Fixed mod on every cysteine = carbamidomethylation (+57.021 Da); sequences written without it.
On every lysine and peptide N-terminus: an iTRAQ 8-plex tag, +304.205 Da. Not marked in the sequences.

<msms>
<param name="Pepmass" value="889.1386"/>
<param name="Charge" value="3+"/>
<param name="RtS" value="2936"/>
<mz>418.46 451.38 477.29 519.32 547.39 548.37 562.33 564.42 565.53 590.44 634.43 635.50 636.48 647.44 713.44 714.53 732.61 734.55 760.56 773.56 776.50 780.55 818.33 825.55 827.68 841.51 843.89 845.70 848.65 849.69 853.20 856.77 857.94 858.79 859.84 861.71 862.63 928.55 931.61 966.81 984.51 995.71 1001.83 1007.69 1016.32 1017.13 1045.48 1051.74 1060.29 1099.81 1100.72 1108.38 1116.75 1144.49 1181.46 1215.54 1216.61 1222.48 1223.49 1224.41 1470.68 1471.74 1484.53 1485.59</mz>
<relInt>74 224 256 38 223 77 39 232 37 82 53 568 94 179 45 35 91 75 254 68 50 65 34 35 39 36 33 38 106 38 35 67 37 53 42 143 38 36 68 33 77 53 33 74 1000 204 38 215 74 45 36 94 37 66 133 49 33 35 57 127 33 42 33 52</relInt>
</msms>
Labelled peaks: 451.38 is y1, 564.42 is y2, 635.50 is y3, 734.55 is y4, 848.65 is y5, 995.71 is y6, 841.51 is y12^2+, 1060.29 is y16^2+, 418.46 is b1, 547.39 is b2, 773.56 is b4, 984.51 is b6, 1016.32 is b15^2+, 1051.74 is b16^2+, 1108.38 is b17^2+, 519.32 is a2, 548.37 is b2 M+1, 565.53 is y2 M+1, 636.48 is y3 M+1, 849.69 is y5 M+1
Peptide call: LEPENPPPYEEAM(+15.99)NVALK, near certain
Calculated monoisotopic mass: 2664.3930 Da
Share of listed intensity explained: 53%
Bonds covered: 10 of 17

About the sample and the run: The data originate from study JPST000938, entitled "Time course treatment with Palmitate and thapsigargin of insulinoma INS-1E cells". Species: Rattus rattus. Digestion of the proteins employed trypsin. The spectra come from LTQ Orbitrap Velos, and fragmentation was by CID. Fragments were measured at unit resolution, so match them within 0.5 m/z.